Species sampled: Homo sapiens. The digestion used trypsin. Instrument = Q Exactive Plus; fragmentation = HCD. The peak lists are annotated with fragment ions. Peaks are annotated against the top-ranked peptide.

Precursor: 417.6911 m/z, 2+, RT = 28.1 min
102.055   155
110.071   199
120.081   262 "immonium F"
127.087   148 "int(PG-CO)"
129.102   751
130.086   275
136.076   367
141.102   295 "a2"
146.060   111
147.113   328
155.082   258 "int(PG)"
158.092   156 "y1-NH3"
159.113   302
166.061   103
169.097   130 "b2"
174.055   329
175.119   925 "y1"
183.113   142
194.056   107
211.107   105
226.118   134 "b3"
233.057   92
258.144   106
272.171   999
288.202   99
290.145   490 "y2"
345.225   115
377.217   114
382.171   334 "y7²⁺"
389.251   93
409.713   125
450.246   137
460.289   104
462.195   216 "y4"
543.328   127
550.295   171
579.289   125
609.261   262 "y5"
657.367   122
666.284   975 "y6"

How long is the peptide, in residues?
Length: 8 residues.

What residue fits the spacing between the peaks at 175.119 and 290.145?
They sit 115.026 apart, and that matches asparagine (N) with deamidation (residue mass 115.027).

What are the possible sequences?
APGFGDN[Deamidated]R, 0.99

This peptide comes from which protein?
60 kDa heat shock protein, mitochondrial (HSPD1, P10809), residues 302 to 309.